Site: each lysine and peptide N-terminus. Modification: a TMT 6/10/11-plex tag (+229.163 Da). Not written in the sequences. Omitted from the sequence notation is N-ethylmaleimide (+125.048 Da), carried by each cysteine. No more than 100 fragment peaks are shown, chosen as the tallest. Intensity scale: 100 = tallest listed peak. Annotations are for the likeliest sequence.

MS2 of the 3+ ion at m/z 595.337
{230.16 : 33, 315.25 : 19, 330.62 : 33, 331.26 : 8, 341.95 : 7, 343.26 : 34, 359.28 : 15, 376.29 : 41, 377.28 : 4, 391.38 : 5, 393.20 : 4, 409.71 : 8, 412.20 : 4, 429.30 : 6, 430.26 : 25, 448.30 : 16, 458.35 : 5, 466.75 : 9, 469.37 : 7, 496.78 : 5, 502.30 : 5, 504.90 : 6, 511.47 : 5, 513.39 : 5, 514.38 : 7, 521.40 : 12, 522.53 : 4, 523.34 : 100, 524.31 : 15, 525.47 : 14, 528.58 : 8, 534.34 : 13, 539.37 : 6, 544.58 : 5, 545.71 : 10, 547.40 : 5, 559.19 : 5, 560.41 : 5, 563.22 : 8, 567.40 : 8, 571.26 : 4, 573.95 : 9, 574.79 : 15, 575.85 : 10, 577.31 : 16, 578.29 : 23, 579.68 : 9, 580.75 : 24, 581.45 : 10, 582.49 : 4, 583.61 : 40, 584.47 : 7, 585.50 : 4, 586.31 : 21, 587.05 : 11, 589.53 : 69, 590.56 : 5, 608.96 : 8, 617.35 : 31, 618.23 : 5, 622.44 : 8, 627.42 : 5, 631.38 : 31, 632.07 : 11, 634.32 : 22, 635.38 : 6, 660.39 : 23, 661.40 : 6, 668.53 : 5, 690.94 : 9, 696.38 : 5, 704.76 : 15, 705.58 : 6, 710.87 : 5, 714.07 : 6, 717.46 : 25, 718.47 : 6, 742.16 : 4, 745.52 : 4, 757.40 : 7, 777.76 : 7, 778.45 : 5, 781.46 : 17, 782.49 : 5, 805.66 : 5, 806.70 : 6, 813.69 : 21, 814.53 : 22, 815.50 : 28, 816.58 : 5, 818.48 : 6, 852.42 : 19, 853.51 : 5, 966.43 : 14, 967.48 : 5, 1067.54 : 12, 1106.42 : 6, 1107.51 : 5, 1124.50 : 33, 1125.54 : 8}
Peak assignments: 376.29 = y1; 523.34 = y2; 660.39 = y3; 330.62 = y3++; 717.46 = y4; 818.48 = y5; 409.71 = y5++; 466.75 = y6++; 502.30 = y7++; 393.20 = b1; 521.40 = b2; 634.32 = b3; 781.46 = b4; 852.42 = b5; 966.43 = b6; 1067.54 = b7; 534.34 = b7++; 1124.50 = b8; 631.38 = b9++; 704.76 = b10++; 617.35 = b3-NH3; 622.44 = b9-H2O++; 359.28 = y1-NH3 or y4++; 589.53 = parent-H2O+++; 377.28 = y1 M+1; 522.53 = b2 M+1; 524.31 = y2 M+1; 618.23 = b3-NH3 M+1; 635.38 = b3 M+1; 661.40 = y3 M+1; 718.47 = y4 M+1; 782.49 = b4 M+1; 853.51 = b5 M+1; 967.48 = b6 M+1; 1125.54 = b8 M+1
What it could be: {"YQIFANTGHFK": 0.99}
Mods: only the fixed ones; Elemental formula: C79[13C]8H128N18[15N]2O20; Calculated mass: 1782.9823 Da; Share of listed intensity explained: 49%; Cleavages seen: 10 of 10; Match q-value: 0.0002; Source protein: Atrial natriuretic peptide receptor 2 (Npr2, Q6VVW5); Organism: Mus musculus; Precursor neutral mass: 1782.989 Da; Stretches of unproven order: none

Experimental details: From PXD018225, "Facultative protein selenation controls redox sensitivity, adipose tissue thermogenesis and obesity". Material from Mus musculus was analysed. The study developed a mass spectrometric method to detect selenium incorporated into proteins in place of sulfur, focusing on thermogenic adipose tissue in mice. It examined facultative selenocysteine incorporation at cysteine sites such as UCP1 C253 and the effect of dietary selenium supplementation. Protein digestion was performed with trypsin. Spectra from LTQ Orbitrap Velos, fragmentation method CID. Fragments were measured at unit resolution, so match them within 0.5 m/z.